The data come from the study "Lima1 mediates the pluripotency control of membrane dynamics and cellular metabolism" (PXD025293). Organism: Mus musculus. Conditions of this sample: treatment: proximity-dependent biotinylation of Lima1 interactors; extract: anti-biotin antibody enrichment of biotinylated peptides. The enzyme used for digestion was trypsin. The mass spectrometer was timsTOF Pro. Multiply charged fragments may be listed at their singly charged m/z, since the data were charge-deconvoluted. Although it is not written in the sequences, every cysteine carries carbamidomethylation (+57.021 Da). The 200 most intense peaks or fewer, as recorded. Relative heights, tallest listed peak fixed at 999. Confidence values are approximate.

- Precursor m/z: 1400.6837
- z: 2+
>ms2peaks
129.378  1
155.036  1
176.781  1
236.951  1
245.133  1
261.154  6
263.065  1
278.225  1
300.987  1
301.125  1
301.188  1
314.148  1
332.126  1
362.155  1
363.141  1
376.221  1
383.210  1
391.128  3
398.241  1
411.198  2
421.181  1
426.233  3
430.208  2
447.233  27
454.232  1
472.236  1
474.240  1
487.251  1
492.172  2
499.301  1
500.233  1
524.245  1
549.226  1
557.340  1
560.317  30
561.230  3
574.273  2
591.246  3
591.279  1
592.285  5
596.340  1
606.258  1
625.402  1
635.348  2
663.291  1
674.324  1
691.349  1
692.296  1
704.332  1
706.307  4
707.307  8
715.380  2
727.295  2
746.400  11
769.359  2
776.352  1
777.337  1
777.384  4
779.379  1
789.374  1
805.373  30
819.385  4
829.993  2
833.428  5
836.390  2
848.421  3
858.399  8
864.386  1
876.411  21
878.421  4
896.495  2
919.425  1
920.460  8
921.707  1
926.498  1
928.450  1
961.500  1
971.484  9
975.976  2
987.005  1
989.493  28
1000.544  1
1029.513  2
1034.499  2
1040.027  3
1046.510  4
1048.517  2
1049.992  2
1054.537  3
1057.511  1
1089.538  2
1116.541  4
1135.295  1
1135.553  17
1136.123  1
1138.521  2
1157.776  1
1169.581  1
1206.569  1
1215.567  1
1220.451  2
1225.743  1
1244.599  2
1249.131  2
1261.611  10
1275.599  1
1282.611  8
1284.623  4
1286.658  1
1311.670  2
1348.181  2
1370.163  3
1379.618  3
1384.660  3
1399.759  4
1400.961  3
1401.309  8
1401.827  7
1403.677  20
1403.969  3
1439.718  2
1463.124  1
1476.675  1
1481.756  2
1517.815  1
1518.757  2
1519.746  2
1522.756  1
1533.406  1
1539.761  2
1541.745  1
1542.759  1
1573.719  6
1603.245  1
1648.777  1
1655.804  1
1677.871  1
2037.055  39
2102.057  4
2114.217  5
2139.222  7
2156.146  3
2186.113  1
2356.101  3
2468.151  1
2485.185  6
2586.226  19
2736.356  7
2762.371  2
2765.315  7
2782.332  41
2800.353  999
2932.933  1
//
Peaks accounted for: 261.154 = y2; 426.233 = b5-H2O; 430.208 = y3-NH3; 447.233 = y3; 560.317 = y4; 591.279 = b6; 706.307 = b7; 746.400 = y5; 777.384 = a8; 805.373 = b8; 833.428 = y6; 848.421 = a9; 858.399 = b9-H2O; 876.411 = b9; 920.460 = y7; 961.500 = a10; 971.484 = b10-H2O; 989.493 = b10; 1034.499 = y8; 1046.510 = b11; 1135.553 = y9; 1261.611 = b14; 1282.611 = y10; 1518.757 = b17; 1539.761 = y13; 2468.151 = y24-NH3; 2485.185 = y24; 2586.226 = y25; 2800.353 = p
Candidate peptides:
1. TLTGAM(+15.99)DVALGSGATGVFTNSSWLWNK	very likely
Chemical formula: C124H190N32O40S
Calculated monoisotopic mass: 2799.3538 Da
Mass error: -0.3 ppm
Explained intensity: 79%
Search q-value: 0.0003
Species: Mus musculus
Neutral mass: 2799.353 Da
Termini: one end was not made by the enzyme